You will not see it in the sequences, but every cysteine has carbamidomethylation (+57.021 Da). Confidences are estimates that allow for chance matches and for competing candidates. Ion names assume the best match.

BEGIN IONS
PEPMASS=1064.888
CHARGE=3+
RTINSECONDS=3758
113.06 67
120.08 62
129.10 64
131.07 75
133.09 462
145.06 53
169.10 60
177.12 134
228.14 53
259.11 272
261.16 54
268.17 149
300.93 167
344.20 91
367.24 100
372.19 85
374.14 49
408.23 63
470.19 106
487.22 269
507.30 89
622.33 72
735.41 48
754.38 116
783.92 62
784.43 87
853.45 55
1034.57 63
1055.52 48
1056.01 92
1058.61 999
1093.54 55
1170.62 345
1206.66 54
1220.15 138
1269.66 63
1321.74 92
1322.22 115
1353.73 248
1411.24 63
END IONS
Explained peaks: 261.16 [y2 +NK], 408.23 [y3 +F], 507.30 [y4 +V], 622.33 [y5 +D], 735.41 [y6 +I], 1034.57 [y9 +AEV], 1206.66 [y11 +TA], 1170.62 [y20^2], 1220.15 [y21^2 +V], 1353.73 [y24^2 +PAV], 1411.24 [y25^2 +D], 145.06 [b2 +SG], 259.11 [b3 +N], 372.19 [b4 +L], 487.22 [b5 +D], 754.38 [b8 +PAV], 853.45 [b9 +V], 129.10 [y1-18], 470.19 [b5-17], 344.20 [a4], 169.10 [PA internal], 228.14 [NL internal], 268.17 [PAV internal], 367.24 [PAVV internal], 120.08 [Imm-F]
Possible sequences:
1. SGNLDPAVVPYLM(+15.99)EKENLTAAEVIDVFNK - 0.99
Mods: oxidation on M13
Calculated mass: 3191.6060 Da
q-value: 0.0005
Protein match: Acetate kinase (ackA, A0A1D2LLN0)
Location: 241-269
Organism: Brochothrix thermosphacta
Measured neutral mass: 3191.642 Da

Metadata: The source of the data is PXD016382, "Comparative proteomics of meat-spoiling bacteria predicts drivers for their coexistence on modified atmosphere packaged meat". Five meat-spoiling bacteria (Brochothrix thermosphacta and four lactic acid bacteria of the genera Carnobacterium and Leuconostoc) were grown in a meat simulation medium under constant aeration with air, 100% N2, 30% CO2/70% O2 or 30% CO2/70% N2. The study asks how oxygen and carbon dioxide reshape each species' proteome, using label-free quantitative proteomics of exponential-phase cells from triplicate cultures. Digest: trypsin. Fragmentation: HCD; instrument: Q Exactive HF-X.